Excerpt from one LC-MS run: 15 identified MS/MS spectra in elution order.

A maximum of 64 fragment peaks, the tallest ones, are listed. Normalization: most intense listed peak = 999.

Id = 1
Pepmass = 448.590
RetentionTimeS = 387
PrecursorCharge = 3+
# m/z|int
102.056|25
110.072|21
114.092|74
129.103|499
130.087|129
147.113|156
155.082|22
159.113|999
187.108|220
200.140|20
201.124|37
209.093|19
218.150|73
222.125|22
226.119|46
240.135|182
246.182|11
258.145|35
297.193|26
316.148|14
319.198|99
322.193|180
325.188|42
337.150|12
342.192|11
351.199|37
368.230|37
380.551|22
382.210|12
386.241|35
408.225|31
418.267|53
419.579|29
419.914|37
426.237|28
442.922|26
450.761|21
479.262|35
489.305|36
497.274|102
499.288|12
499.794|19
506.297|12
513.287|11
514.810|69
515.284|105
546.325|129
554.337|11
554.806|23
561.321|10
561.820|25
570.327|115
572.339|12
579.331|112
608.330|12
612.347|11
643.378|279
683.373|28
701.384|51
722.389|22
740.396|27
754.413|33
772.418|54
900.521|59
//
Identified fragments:
imm E	102.056
y1-18	129.103
y1-17	130.087
y1	147.113
PG internal	155.082
a2	159.113
b2	187.108
y2-18	200.140
y2-17	201.124
y2	218.150
PGA internal	226.119
EK-18 internal	240.135
EK internal	258.145
b3	316.148
y3	319.198
y7(2+)	322.193
PGAV internal	325.188
b6-18(2+)	342.192
b6(2+)	351.199
EKK-18 internal	368.230
EKK internal	386.241
y4	418.267
y12(3+)	419.579
y12(3+) 13C	419.914
b4-18	426.237
y9(2+)	450.761
y5	489.305
PGAVTA internal	497.274
y10-17(2+)	506.297
b10(2+)	513.287
y10(2+)	514.810
EKKE internal	515.284
y6	546.325
b11-18(2+)	554.806
y11-18(2+)	570.327
b5	572.339
y11(2+)	579.331
y7	643.378
b6-18	683.373
b6	701.384
y8-18	754.413
y8	772.418
y9	900.521
Best hit: SVEKKEPGAVTAK, 0.99
Calculated mass: 1342.7456 Da
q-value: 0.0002
Source protein: Elongation factor 1-alpha (PF3D7_1357000, Q8I0P6)
Location: 426-438
Measured neutral mass: 1342.748 Da

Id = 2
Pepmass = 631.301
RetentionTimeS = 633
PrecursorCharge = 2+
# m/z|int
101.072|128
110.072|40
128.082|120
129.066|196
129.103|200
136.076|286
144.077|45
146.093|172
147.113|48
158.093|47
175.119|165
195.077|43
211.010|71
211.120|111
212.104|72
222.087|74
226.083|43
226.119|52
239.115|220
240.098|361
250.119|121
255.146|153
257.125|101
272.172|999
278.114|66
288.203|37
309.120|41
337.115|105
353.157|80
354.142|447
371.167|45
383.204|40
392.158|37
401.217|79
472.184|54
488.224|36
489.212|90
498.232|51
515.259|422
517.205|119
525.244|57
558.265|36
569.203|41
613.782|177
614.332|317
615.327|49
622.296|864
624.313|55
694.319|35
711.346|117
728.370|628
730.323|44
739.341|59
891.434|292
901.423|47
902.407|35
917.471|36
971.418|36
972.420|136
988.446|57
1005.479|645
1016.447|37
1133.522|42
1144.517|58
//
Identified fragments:
a1	101.072
imm Y	136.076
y1-17	158.093
y1	175.119
b2-18	239.115
b2-17	240.098
NY-28 internal	250.119
y2-17	255.146
b2	257.125
y2	272.172
NY internal	278.114
b3-18	353.157
b3-17	354.142
b3	371.167
y3-18	383.204
NYN internal	392.158
y3	401.217
y4-17	498.232
y4	515.259
b4-17	517.205
y9-18(2+)	558.265
y5	614.332
p-18(2+)	622.296
y6-17	711.346
y6	728.370
b6-17	730.323
y7	891.434
b8-18	972.420
y8-17	988.446
y8	1005.479
Best hit: QQNYNVNEPR, 0.99
Calculated mass: 1260.5847 Da
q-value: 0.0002
Source protein: Secreted ookinete protein, putative (PF3D7_0721700, Q8IBN4)
Location: 72-81
Measured neutral mass: 1260.587 Da

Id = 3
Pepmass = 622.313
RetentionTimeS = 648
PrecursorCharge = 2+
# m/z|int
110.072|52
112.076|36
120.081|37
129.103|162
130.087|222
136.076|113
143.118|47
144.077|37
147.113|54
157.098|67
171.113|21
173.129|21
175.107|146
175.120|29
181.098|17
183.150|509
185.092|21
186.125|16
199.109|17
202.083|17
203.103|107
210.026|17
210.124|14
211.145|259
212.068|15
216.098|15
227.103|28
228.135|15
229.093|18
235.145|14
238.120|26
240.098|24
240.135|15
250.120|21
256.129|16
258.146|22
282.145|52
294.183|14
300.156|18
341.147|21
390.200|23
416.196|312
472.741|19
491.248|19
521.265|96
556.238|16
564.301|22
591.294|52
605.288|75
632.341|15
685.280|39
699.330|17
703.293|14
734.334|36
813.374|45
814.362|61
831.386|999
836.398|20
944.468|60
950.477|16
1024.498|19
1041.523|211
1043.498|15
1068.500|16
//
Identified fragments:
y1-18	129.103
y1-17	130.087
y1	147.113
TP-28 internal	171.113
a2	175.107
TP-18 internal	181.098
PL-28 internal	183.150
b2-18	185.092
TP internal	199.109
b2	203.103
PL internal	211.145
NT internal	216.098
PE internal	227.103
y2-18	258.146
b3-18	282.145
b3	300.156
PEN internal	341.147
y3	390.200
y7(2+)	416.196
y8(2+)	472.741
y4	491.248
y9(2+)	521.265
PENTN internal	556.238
y5	605.288
PENTNE internal	685.280
y6	734.334
y7-18	813.374
y7-17	814.362
y7	831.386
y8	944.468
y9-17	1024.498
y9	1041.523
Best hit: TTPLPENTNEK, 0.99
Calculated mass: 1242.6092 Da
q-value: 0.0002
Source protein: Tetratricopeptide repeat protein, putative (PF3D7_1205600, Q8I5Y9)
Location: 237-247
Measured neutral mass: 1242.611 Da

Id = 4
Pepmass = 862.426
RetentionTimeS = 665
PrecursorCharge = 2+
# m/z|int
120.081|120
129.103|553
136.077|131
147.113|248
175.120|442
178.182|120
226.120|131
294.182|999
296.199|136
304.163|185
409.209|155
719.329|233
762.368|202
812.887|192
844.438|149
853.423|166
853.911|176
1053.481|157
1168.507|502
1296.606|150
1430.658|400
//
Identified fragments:
imm F	120.081
y1-18	129.103
y1	147.113
y2	294.182
b3-18	296.199
y3	409.209
y12(2+)	762.368
y13(2+)	812.887
p-18(2+)	853.423
p-17(2+)	853.911
y8	1053.481
y9	1168.507
y10	1296.606
b12	1430.658
Best hit: VTLNKDEKEEEDFK, 0.99
Calculated mass: 1722.8312 Da
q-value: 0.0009
Source protein: Gametocyte surface protein P230 (PFS230, P68874)
Location: 2030-2043
Measured neutral mass: 1722.837 Da

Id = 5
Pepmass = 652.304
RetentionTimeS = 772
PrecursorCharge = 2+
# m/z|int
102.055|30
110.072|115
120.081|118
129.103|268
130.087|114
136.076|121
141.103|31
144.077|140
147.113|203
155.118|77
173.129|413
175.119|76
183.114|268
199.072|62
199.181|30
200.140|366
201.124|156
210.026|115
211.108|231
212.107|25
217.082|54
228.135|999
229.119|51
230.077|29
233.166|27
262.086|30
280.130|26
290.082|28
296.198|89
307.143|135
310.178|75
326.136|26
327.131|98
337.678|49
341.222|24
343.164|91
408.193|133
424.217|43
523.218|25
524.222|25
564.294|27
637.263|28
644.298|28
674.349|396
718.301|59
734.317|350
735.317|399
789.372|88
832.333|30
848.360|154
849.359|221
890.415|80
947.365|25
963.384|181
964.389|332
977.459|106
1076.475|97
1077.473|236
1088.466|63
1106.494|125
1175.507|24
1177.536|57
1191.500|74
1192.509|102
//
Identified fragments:
y1-18	129.103
y1-17	130.087
y1	147.113
a2	200.140
b2-17	211.108
b2	228.135
y2	307.143
DNP internal	327.131
b3	341.222
NID internal	343.164
y3	408.193
y4	523.218
y5	637.263
y6	734.317
y7	848.360
y8	963.384
y9	1076.475
Best hit: INIDNPNDTC[+57.0215]K, 0.99
Calculated mass: 1302.5874 Da
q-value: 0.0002
Source protein: ATP synthase-associated protein, putative (PF3D7_1142800, Q8IHT7)
Location: 217-227
Measured neutral mass: 1302.593 Da

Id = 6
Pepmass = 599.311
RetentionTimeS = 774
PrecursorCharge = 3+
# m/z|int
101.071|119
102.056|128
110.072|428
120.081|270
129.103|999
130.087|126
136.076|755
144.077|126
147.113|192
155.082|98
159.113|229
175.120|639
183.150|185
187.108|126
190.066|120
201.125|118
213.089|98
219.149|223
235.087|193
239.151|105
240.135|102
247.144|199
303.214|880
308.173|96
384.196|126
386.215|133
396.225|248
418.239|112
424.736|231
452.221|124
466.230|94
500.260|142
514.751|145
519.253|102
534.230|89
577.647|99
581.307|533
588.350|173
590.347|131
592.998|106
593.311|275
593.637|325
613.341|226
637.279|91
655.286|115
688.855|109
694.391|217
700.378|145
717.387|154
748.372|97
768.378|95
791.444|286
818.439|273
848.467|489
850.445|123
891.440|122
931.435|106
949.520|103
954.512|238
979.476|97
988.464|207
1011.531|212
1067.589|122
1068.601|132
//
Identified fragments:
a1	101.071
imm H	110.072
imm Y	136.076
GP internal	155.082
y1	175.120
b2-18	239.151
b2-17	240.135
y2	303.214
b6-18(2+)	384.196
y6(2+)	396.225
y3	418.239
y7(2+)	424.736
y4	581.307
p-18(3+)	593.311
p-17(3+)	593.637
b5-17	655.286
y11(2+)	688.855
y5	694.391
b6-17	768.378
y6	791.444
y7	848.467
b7-17	931.435
b8-17	988.464
y8	1011.531
Best hit: QKYHDLYGPIYDKR, 0.99
Calculated mass: 1794.9053 Da
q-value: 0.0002
Source protein: Nucleosome assembly protein (PF3D7_1203700, Q8I608)
Location: 69-82
Measured neutral mass: 1794.911 Da
Further peaks fit a co-eluting peptide: KLNNILNPNR, 2+, precursor 598.35. Ions: y3 386.215, y4 500.260, y5 613.341, y8 954.512

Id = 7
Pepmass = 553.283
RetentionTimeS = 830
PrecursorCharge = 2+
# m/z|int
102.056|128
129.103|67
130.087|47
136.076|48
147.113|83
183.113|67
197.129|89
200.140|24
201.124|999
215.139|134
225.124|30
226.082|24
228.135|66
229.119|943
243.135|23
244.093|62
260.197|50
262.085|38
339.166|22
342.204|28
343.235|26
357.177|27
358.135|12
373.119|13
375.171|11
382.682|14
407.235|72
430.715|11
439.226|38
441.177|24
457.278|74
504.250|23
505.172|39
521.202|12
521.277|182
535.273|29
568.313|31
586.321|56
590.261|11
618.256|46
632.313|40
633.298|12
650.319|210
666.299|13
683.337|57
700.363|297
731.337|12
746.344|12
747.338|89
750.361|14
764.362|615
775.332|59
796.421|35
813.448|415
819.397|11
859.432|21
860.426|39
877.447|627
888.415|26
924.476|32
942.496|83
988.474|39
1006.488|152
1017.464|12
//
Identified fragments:
imm E	102.056
y1-18	129.103
y1-17	130.087
y1	147.113
IN-28 internal	200.140
a2	201.124
EI-28 internal	215.139
EI-18 internal	225.124
NE-18 internal	226.082
IN internal	228.135
b2	229.119
EI internal	243.135
NE internal	244.093
y2	260.197
NM[+15.9949] internal	262.085
EIN-18 internal	339.166
b3	342.204
y3-64	343.235
EIN internal	357.177
NEN internal	358.135
NM[+15.9949]L internal	375.171
y6(2+)	382.682
y3	407.235
y7-17(2+)	430.715
y7(2+)	439.226
y4-64	457.278
y4-17	504.250
NENM[+15.9949] internal	505.172
y4	521.277
y5-64	586.321
y5-18	632.313
y5-17	633.298
y5	650.319
y6-64	700.363
y6-18	746.344
y6-17	747.338
y6	764.362
y7-64	813.448
y7-18	859.432
y7-17	860.426
y7	877.447
y8-64	942.496
y8-18	988.474
y8	1006.488
Best hit: VEINENM[+15.9949]LK, 0.99
Calculated mass: 1104.5485 Da
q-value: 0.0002
Source protein: Glideosome-associated protein 40, putative (PF3D7_0515700, Q8I3V1)
Location: 86-94
Measured neutral mass: 1104.551 Da

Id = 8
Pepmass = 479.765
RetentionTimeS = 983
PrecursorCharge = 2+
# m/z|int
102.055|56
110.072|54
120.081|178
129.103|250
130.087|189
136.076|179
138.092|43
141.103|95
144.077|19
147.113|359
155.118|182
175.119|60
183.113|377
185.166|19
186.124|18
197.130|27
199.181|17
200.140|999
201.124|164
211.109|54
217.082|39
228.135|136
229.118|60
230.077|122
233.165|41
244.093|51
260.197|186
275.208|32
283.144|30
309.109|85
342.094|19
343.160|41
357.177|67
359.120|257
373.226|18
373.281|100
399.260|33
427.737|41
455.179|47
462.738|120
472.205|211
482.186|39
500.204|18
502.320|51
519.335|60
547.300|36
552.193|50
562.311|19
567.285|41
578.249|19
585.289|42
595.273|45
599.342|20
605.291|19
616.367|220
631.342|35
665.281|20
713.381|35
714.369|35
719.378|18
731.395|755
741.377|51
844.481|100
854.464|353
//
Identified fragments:
imm E	102.055
y1-18	129.103
y1-17	130.087
y1	147.113
a2	200.140
LD-28 internal	201.124
b2-17	211.109
b2	228.135
LD internal	229.118
DN internal	230.077
NE internal	244.093
y2	260.197
b3	343.160
NEL internal	357.177
DNE internal	359.120
y3	373.281
LDNE internal	472.205
y4	502.320
y5-17	599.342
y5	616.367
y6-18	713.381
y6-17	714.369
y6	731.395
y7	844.481
Best hit: NLDNELIK, 0.99
Calculated mass: 957.5131 Da
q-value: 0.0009
Source protein: Heat shock protein 110 (PF3D7_0708800, Q8IC01)
Location: 234-241
Measured neutral mass: 957.515 Da

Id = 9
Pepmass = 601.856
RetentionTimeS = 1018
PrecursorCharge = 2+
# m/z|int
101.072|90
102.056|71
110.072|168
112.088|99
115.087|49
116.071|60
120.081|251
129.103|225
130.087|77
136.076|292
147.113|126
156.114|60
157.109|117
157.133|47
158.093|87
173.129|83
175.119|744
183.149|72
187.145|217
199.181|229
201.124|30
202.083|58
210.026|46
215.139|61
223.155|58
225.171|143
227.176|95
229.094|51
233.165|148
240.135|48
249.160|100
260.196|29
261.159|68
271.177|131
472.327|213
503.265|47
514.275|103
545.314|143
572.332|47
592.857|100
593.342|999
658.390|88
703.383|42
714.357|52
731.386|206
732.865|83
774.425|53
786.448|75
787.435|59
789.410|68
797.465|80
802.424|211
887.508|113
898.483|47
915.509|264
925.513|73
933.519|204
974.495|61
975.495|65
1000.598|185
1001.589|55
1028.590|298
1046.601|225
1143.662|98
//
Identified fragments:
imm Q	101.072
imm E	102.056
imm R-17	112.088
imm F	120.081
y1-18	157.109
y1-17	158.093
y1	175.119
LL-28 internal	199.181
LL internal	227.176
IF-28 internal	233.165
IF internal	261.159
y2-17	271.177
y4	472.327
p-17(2+)	593.342
y6	658.390
b6-17	714.357
b6	731.386
a7	774.425
y7	786.448
b7	802.424
a8	887.508
b8-17	898.483
b8	915.509
y8	933.519
a9	1000.598
b9	1028.590
y9	1046.601
Best hit: RIFQGEALLR, 0.99
Calculated mass: 1201.6931 Da
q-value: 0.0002
Source protein: 40S ribosomal protein S9, putative (PF3D7_0520000, Q8I3R0)
Location: 69-78
Measured neutral mass: 1201.697 Da

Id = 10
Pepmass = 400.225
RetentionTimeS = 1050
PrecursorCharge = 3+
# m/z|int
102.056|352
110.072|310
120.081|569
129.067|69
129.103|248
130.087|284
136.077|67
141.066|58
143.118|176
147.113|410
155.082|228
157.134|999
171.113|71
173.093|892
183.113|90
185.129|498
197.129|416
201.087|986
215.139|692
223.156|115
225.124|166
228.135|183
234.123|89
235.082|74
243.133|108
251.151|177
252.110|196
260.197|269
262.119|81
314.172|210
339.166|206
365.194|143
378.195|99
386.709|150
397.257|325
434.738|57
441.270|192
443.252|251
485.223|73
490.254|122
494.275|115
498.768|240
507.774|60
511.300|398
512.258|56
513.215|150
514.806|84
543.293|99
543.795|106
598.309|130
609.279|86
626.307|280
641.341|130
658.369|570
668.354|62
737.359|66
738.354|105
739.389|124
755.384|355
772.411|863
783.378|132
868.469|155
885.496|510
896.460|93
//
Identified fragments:
imm E	102.056
imm H	110.072
imm F	120.081
y1-18	129.103
y1-17	130.087
y1	147.113
a2	157.134
AE-28 internal	173.093
b2	185.129
AE internal	201.087
EL-28 internal	215.139
HL-28 internal	223.156
EL-18 internal	225.124
LN internal	228.135
NF-28 internal	234.123
EL internal	243.133
HL internal	251.151
NH internal	252.110
y2	260.197
NF internal	262.119
b3	314.172
NHL internal	365.194
y6-17(2+)	378.195
y6(2+)	386.709
y3	397.257
y7-17(2+)	434.738
y7(2+)	443.252
y4-17	494.275
y8-18(2+)	498.768
y8(2+)	507.774
y4	511.300
y9(2+)	543.293
y9(2+) 13C	543.795
y5-17	641.341
y5	658.369
y6-17	755.384
y6	772.411
y7-17	868.469
y7	885.496
Best hit: LAELNFNHLK, 0.99
Calculated mass: 1197.6506 Da
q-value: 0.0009
Source protein: Mitochondrial-processing peptidase subunit beta, putative (PF3D7_0933600, Q8I2I2)
Location: 239-248
Measured neutral mass: 1197.653 Da

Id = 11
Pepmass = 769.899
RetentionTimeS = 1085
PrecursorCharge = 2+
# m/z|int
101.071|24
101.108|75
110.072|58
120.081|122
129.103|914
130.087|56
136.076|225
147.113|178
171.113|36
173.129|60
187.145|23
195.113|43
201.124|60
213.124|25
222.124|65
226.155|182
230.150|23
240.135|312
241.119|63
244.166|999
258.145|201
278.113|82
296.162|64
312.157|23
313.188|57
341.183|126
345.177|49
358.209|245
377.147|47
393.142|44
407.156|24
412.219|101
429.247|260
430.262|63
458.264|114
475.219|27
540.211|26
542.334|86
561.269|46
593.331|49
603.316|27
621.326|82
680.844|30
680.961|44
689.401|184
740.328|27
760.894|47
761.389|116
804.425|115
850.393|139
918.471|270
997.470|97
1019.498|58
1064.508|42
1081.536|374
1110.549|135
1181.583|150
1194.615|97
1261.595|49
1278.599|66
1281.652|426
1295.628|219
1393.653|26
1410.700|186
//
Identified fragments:
a1	101.108
imm F	120.081
y1-18	129.103
y1-17	130.087
imm Y	136.076
y1	147.113
SL-28 internal	173.129
SL internal	201.124
y2-18	226.155
a2	230.150
b2-18	240.135
b2-17	241.119
y2	244.166
b2	258.145
YN internal	278.113
y3-17	341.183
b3	345.177
y3	358.209
NDF internal	377.147
YND internal	393.142
y4-17	412.219
y4	429.247
b4	458.264
YNDF internal	540.211
y5	542.334
a5	593.331
b5-18	603.316
b5	621.326
y6	689.401
p-18(2+)	760.894
p-17(2+)	761.389
y7	804.425
b7	850.393
y8	918.471
b8	997.470
y9-17	1064.508
y9	1081.536
b9	1110.549
b10	1181.583
y10	1194.615
b11-17	1278.599
y11	1281.652
b11	1295.628
y12-17	1393.653
y12	1410.700
Best hit: KESLYNDFIANPK, 0.99
Calculated mass: 1537.7777 Da
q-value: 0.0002
Source protein: TMEM205-like domain-containing protein (PF3D7_1237700, Q8I546)
Location: 159-171
Measured neutral mass: 1537.783 Da

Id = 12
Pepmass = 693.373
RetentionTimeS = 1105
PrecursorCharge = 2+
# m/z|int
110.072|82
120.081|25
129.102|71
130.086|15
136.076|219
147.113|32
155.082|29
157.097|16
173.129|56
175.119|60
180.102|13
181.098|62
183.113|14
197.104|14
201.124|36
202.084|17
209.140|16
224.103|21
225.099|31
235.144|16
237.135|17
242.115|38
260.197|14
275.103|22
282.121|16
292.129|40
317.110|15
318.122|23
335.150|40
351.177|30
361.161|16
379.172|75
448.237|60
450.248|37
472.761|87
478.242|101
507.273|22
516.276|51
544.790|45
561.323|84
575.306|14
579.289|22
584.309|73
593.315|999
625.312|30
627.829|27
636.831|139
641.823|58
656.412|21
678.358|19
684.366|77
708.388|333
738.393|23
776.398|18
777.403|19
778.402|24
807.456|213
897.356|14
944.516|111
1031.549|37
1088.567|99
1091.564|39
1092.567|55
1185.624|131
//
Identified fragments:
imm H	110.072
imm F	120.081
PG internal	155.082
a2	173.129
y1	175.119
b2-18	183.113
SH-28 internal	197.104
b2	201.124
HV-28 internal	209.140
SPG-18 internal	224.103
SH internal	225.099
HV internal	237.135
SPG internal	242.115
GSH internal	282.121
y2-17	318.122
y2	335.150
PGSH internal	379.172
y3	448.237
y7(2+)	472.761
PGSHV internal	478.242
y8-18(2+)	507.273
y8(2+)	516.276
y9(2+)	544.790
y4	561.323
b6	579.289
y10-18(2+)	584.309
y10(2+)	593.315
PGSHVF internal	625.312
y11-18(2+)	627.829
y11(2+)	636.831
b7	678.358
p-18(2+)	684.366
y5	708.388
y6	807.456
y7	944.516
y8	1031.549
y9	1088.567
y10	1185.624
Best hit: LSPGSHVFILC[+57.0215]R, 0.99
Calculated mass: 1384.7285 Da
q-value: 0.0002
Source protein: Secreted ookinete protein, putative (PF3D7_0513700, A0A5K1K8W5)
Location: 182-193
Measured neutral mass: 1384.731 Da

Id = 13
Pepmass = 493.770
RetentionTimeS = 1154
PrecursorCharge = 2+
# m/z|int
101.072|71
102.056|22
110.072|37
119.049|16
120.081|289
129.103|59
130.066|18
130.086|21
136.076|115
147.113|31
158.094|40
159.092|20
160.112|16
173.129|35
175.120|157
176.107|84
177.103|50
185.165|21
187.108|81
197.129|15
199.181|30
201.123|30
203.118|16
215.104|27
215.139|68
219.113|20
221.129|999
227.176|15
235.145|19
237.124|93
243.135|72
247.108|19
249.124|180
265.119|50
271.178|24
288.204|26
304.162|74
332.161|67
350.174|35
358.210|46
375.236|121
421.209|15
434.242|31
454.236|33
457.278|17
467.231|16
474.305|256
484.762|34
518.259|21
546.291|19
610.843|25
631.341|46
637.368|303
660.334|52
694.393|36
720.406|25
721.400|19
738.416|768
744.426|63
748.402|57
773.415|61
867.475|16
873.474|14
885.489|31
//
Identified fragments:
imm F	120.081
imm Y	136.076
y1-17	158.094
SL-28 internal	173.129
y1	175.120
VS internal	187.108
SL internal	201.123
a2	221.129
TY-28 internal	237.124
TY-18 internal	247.108
b2	249.124
TY internal	265.119
y2-17	271.178
y2	288.204
b3-18	332.161
b3	350.174
y3-17	358.210
y3	375.236
y7-18(2+)	434.242
y4-17	457.278
y4	474.305
p-18(2+)	484.762
y5	637.368
y6-18	720.406
y6	738.416
y7-18	867.475
y7	885.489
Best hit: TFTYVSLR, 0.99
Calculated mass: 985.5233 Da
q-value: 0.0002
Source protein: ABC transporter G family member 2 (PF3D7_1426500, Q8ILJ9)
Location: 645-652
Measured neutral mass: 985.525 Da

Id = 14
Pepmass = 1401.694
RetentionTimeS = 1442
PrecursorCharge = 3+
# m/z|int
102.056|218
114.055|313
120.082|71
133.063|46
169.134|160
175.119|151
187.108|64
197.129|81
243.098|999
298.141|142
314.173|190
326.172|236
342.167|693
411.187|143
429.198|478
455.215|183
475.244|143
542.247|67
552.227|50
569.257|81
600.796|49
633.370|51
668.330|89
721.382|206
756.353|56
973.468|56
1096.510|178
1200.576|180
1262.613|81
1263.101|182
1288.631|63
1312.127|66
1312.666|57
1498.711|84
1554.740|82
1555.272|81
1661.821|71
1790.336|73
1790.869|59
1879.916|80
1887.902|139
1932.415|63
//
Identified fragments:
imm E	102.056
b1	114.055
imm F	120.082
PV-28 internal	169.134
y1	175.119
VS internal	187.108
PV internal	197.129
b2	243.098
a3	314.173
PVE internal	326.172
b3	342.167
b4-18	411.187
b4	429.198
PVEE internal	455.215
y3	475.244
PVEEN internal	569.257
y9(2+)	600.796
PVEENV internal	668.330
y5	721.382
y7	973.468
b10	1096.510
y9	1200.576
y20(2+)	1262.613
y21(2+)	1312.127
b15-18	1661.821
y31(2+)	1887.902
Best hit: [+42.0106]-AEVSPVEENVIEEIVSFEEEVETFLINLHDFVYHR, 0.90
Calculated mass: 4202.0372 Da
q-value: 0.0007
Source protein: Eukaryotic translation initiation factor 3 subunit L (PF3D7_0612100, C6KSW5)
Location: 2-36
Measured neutral mass: 4202.060 Da

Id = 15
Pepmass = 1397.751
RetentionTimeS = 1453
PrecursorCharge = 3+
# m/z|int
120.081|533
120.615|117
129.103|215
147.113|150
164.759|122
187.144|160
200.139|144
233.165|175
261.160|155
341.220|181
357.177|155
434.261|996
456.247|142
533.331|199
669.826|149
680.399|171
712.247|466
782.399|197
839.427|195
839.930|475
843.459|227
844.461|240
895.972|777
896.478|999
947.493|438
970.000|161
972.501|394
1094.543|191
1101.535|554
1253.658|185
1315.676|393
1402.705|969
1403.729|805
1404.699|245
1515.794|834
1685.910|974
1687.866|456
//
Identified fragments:
imm F	120.081
y1-18	129.103
y1	147.113
a2	187.144
LF-28 internal	233.165
LF internal	261.160
LLN internal	341.220
NEL internal	357.177
y4	434.261
IDNL internal	456.247
y5	533.331
y6	680.399
b13(2+)	782.399
b14(2+)	839.427
y7	843.459
y7 13C	844.461
b15(2+)	895.972
b15(2+) 13C	896.478
b8	947.493
y8	972.501
b9	1094.543
y9	1101.535
b21(2+)	1253.658
y11	1315.676
y12	1402.705
y13	1515.794
y15	1685.910
y29-17(2+)	1687.866
Best hit: TIDNLDKFFNELLNLFLIENVGILSTLEEYFVSTVK, 0.90
Calculated mass: 4190.2079 Da
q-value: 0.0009
Source protein: Osmiophilic body protein G377 (PF3D7_1250100, Q8I4T3)
Location: 552-587
Measured neutral mass: 4190.231 Da

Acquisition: Species of origin: Plasmodium falciparum 3D7. The study characterizes histone post-translational modifications in Plasmodium falciparum gametocytes across development. Histones were extracted from early (day 4, stage II), middle (day 8, stage III-IV) and late (day 12, stage V) gametocytes and analysed by mass spectrometry. Conditions of this sample: strain: 3D7; material: gametocytes; extract: acid-extracted histones, in-gel digest. The digest was prepared with trypsin. Acquisition was done on Q Exactive Plus.